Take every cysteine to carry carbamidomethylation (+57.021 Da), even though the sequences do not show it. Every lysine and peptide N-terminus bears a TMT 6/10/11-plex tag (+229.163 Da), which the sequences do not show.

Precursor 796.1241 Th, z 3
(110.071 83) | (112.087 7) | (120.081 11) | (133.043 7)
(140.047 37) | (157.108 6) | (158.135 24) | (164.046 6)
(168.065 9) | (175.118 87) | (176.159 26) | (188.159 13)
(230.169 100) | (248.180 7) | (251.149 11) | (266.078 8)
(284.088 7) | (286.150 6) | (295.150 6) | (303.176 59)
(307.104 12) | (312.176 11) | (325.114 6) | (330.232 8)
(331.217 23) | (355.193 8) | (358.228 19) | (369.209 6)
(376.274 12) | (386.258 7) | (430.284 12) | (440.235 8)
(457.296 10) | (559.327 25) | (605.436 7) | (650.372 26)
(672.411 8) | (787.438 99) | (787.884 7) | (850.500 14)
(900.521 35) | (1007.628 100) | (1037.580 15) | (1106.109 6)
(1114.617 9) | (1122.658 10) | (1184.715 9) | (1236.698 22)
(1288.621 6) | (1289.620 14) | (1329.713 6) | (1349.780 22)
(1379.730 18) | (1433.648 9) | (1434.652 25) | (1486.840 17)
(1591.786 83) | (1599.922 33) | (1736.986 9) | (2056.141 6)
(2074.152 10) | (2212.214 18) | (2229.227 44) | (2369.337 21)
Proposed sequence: TVELDIHLNDKPIQHR
Confidence in the match: almost certain
Modifications: only the fixed ones
Molecular formula: C100[13C]8H178N28[15N]2O30
Precursor error: -1.2 ppm
Explained intensity: 57%
Cleavages seen: 14 of 15
Neutral mass: 2385.350 Da
Labelled peaks: 1007.628 = y6; 230.169 = tag ion; 787.438 = b5; 175.118 = y1; 110.071 = imm. H; 900.521 = b6; 1599.922 = y11; 650.372 = y5; 559.327 = b3; 331.217 = b1; 1236.698 = y8; 1349.780 = y9; 1379.730 = b10; 1486.840 = y10; 1037.580 = b7; 430.284 = b2; 312.176 = y2; 251.149 = internal-IH; 1122.658 = y7; 1736.986 = b11; 440.235 = y3; 672.411 = b4; 112.087 = imm. R-NH3; 157.108 = y1-H2O; 2056.141 = y15; 295.150 = y2-NH3

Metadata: The sample was obtained from Nematostella vectensis. Recorded for this sample: material: decellularized mesoglea (extracellular matrix). The peptides result from digestion with trypsin. The experiment used Q Exactive as its mass spectrometer.